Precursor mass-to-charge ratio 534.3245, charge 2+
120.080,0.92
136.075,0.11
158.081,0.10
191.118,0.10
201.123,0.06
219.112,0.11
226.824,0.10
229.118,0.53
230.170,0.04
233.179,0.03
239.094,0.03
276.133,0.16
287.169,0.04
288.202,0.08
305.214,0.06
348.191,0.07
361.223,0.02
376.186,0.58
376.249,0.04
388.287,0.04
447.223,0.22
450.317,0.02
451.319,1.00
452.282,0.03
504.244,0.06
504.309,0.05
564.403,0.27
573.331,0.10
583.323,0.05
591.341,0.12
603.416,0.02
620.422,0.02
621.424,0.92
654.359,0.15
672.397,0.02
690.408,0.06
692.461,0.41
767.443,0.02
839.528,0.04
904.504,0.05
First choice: IDAFGLK(+304.21), 0.70; IDFAGLK(+304.21), 0.15
The order of two neighbouring residues is in doubt.
Observed mass: 1066.634 Da
Labelled peaks under the best match: 451.32 (y1); 120.08 (imm F); 621.42 (y3); 229.12 (b2); 564.40 (y2); 447.22 (b4); 276.13 (int(AFG)); 219.11 (int(AF)); 191.12 (int(AF-CO)); 504.24 (b5); 305.21 (cleaved tag); 201.12 (a2); 839.53 (y5); 603.42 (y3-H2O)

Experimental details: The peptides result from digestion with trypsin. The data come from Orbitrap Fusion Lumos.